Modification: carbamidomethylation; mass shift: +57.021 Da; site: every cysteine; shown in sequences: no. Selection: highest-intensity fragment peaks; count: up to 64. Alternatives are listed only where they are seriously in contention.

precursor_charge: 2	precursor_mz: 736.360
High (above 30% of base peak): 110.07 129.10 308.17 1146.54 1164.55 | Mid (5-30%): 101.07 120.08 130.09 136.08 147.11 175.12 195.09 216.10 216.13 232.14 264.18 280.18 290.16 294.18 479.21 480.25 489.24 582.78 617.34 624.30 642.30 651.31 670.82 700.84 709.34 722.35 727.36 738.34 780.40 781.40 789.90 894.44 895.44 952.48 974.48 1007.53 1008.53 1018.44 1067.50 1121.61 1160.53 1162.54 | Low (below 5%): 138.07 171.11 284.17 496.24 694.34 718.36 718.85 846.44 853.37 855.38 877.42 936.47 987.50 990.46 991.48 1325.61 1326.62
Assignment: not identified
Measured neutral mass: 1470.705 Da

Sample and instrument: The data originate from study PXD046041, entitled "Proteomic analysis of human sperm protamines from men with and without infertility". Sample: Homo sapiens. The sample: material: sperm; extract: acid-extracted protamines, gel bands of protamine 1 and 2. Cleavage enzyme: trypsin. Tandem mass spectra were obtained on Orbitrap Fusion Lumos.